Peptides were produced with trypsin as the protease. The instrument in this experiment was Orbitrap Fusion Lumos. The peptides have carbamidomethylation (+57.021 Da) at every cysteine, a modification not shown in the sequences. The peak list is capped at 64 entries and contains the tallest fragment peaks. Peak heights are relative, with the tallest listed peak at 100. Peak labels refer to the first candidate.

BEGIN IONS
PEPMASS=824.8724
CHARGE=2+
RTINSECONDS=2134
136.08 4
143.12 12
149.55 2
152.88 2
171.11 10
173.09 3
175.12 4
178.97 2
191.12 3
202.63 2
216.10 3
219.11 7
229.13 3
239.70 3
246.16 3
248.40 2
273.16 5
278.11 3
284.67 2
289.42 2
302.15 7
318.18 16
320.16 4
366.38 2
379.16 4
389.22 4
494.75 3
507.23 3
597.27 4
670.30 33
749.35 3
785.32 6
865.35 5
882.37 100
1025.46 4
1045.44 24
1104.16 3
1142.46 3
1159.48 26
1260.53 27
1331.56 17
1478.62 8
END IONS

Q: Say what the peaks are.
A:
136.08 → imm(Y)
143.12 → a2
171.11 → b2
173.09 → int AT
175.12 → y1
191.12 → int FA-CO
216.10 → int TN
219.11 → int FA
229.13 → y2-NH3
246.16 → y2
278.11 → int NY
302.15 → int FAT-H2O
318.18 → b3
320.16 → int FAT
379.16 → int TNY
389.22 → b4
507.23 → y4
670.30 → y5
785.32 → y6
865.35 → y7-NH3
882.37 → y7
1045.44 → y8
1142.46 → y9-NH3
1159.48 → y9
1260.53 → y10
1331.56 → y11
1478.62 → y12

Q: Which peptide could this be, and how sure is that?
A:
  AVFATNYPDYTCAR, probability 99%

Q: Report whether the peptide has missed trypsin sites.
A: None.

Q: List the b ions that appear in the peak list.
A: b2, b3 and b4.

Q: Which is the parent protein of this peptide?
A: Glycosyl transferase family 2 (Fjoh_2516, A5FGX8), residues 163 to 176.

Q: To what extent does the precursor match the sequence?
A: Compared with the calculated m/z (824.8748), the error amounts to -3.0 ppm.